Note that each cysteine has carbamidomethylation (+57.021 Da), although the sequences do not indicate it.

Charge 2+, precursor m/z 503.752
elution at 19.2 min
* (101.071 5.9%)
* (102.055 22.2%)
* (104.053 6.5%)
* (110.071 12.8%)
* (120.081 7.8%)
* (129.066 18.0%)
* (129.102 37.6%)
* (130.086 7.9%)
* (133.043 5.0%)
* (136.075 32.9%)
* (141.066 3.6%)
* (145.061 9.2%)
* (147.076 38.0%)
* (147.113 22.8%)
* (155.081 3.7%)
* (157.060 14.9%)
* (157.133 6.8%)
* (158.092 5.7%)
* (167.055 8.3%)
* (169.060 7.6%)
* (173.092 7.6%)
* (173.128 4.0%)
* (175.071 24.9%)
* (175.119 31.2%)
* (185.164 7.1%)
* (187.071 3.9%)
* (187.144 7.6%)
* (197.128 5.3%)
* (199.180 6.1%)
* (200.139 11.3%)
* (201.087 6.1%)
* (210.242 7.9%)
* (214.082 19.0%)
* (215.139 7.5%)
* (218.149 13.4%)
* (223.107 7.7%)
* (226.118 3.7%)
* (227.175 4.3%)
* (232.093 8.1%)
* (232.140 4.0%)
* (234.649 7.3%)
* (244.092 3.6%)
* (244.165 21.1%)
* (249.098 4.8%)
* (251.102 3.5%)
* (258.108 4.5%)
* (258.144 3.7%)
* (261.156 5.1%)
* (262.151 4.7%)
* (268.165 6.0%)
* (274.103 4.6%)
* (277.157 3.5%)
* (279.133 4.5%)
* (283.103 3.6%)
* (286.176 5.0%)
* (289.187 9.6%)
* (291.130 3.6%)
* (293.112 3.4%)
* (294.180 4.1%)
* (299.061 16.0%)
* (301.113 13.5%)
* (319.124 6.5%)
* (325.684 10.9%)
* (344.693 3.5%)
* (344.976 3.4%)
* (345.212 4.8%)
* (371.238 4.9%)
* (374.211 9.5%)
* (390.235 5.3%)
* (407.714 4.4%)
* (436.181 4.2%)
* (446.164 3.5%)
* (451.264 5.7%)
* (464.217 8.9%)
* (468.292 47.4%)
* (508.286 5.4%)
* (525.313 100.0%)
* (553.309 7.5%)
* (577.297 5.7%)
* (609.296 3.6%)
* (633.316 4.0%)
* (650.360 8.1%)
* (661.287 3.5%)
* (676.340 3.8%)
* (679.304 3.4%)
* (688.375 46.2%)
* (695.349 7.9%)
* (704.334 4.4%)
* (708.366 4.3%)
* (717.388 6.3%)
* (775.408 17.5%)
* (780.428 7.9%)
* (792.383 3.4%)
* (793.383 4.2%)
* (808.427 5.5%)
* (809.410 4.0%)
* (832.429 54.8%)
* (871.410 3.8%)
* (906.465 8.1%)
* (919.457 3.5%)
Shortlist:
1. SSGSYGPPVR: almost certain
Mods: none
Calculated mass: 1005.4880 Da
Explained intensity: 50%
Protein: Serine-arginine protein 55-like isoform X1 (LOC116304818, A0A6P8ITC6)
Measured neutral mass: 1005.489 Da
Fragment annotation: y5 = 525.31 | y8 = 832.43 | y4 = 468.29 | y6 = 688.38 | a2 = 147.08 | imm. Y = 136.08 | y1 = 175.12 | b2 = 175.07 | b3-H2O = 214.08 | y7 = 775.41 | b2-H2O = 157.06 | b4-H2O = 301.11 | internal-SG = 145.06 | b3 = 232.09 | internal-SY-CO = 223.11 | b4 = 319.12 | y4-NH3 = 451.26 | y1-NH3 = 158.09 | y5-NH3 = 508.29 | internal-PV = 197.13 | y3 = 371.24 | y8-H2O++ = 407.71 | internal-PPV = 294.18 | internal-GP = 155.08 | a4 = 291.13 | internal-SY = 251.10 | y9 = 919.46 | y6++ = 344.69

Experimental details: Taxon: Actinia fragacea. Sample details: material: nematocysts; extract: SDT buffer protein extract, trypsin digest. enzyme=trypsin. Measurements were performed with Q Exactive HF as the instrument.